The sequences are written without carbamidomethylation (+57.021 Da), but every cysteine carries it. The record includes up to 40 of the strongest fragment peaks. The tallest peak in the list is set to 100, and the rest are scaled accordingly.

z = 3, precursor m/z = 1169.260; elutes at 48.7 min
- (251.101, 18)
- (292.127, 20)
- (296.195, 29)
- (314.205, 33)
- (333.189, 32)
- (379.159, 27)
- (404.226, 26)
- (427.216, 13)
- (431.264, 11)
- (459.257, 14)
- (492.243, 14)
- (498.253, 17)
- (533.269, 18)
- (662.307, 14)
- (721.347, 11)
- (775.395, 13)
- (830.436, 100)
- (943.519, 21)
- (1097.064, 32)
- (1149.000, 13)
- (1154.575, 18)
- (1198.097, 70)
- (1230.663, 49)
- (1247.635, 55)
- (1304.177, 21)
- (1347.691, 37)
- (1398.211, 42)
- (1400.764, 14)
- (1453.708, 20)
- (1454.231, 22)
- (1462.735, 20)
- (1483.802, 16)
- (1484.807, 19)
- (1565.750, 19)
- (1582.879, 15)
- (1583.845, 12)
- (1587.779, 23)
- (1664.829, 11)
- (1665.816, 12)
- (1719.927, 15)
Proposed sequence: no confident match
Neutral mass: 3504.758 Da

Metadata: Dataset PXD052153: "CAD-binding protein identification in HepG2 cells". Derived from Homo sapiens. The study asks how CAD (trifunctional carbamoyl-phosphate synthase, aspartate transcarbamoylase, dihydroorotase) promotes cancer cell proliferation. FLAG-tagged CAD was affinity-purified from stably expressing HepG2 cells, and co-purifying proteins were identified by tandem mass spectrometry. The sample: strain: HepG2; material: cell lysate; genotype: stable expression of FLAG-tagged CAD; treatment: pull-down with bait FLAG-CAD; extract: anti-FLAG M2 affinity purification, on-bead tryptic digest. The peptides come from proteins digested with trypsin. Which instrument and fragmentation? Q Exactive and HCD.